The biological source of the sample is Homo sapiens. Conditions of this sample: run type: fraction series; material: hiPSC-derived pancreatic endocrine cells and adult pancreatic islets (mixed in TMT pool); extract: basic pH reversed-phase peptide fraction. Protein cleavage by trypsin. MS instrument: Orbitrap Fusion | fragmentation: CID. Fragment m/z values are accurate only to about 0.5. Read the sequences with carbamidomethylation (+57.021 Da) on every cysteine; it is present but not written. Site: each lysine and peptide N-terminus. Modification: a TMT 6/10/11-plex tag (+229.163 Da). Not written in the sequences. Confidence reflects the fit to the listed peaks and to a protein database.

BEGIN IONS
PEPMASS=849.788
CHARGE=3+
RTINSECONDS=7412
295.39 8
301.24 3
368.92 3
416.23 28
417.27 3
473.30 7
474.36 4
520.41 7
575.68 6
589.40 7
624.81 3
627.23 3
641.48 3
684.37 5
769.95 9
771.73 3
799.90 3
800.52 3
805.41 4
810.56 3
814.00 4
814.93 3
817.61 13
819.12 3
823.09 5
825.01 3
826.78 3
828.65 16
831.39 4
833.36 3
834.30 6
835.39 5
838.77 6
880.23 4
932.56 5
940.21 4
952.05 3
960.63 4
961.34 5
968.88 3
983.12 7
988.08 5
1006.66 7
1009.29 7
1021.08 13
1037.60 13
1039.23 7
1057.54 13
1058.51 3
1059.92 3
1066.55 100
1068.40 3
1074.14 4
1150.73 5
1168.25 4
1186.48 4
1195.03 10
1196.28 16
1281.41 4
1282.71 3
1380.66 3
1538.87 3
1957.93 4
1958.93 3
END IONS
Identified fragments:
589.40	y3 +KGR
295.39	y3 2+
805.41	y5 +TD
520.41	y7 2+ +SF
641.48	y9 2+ +IE
1380.66	y10 +V
1538.87	y12 +GT
769.95	y12 2+
932.56	y15 2+ +PVE
301.24	b1 +A
416.23	b2 +D
627.23	b4 +PN
684.37	b5 +G
952.05	y16-H2O 2+
1057.54	y18-H2O 2+
624.81	b11-H2O 2+
1066.55	b9 or y18 2+
417.27	b2 13C
Candidate: ADPNGPVEGTVIESFTDKGR
Confidence: 0.99
Modifications: only the fixed ones
Molecular formula: C105[13C]8H181N27[15N]2O37
Bonds covered: 10 of 19
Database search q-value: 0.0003
Taxon: Homo sapiens
Neutral mass: 2546.342 Da
Order taken from the database: P3-N4, P6-E8, G9-T10, I12-E13, S14-F15, T16-D17, K18-R20